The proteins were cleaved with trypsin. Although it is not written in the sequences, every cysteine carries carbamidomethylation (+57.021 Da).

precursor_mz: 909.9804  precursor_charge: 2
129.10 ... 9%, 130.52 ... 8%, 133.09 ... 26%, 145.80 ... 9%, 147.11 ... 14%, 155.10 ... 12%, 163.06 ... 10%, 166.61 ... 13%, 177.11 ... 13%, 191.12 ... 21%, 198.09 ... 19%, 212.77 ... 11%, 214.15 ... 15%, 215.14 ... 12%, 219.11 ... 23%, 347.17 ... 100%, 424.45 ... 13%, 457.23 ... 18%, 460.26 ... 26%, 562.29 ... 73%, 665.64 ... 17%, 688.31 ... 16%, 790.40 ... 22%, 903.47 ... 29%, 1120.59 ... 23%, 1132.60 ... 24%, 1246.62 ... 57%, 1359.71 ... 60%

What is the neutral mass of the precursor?
Using (m/z − 1.00728) × 2, the mass is 1817.946 Da.

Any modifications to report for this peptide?
No modifications to list.

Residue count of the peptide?
Residues: 16.

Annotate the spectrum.
129.10  y1-H2O
147.11  y1
191.12  a2
215.14  internal IT
219.11  b2
347.17  b3
457.23  internal IIDD
460.26  b4
562.29  y5
790.40  y7
903.47  y8
1246.62  y11
1359.71  y12

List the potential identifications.
AFQIIDDLLDITQDAK (99%)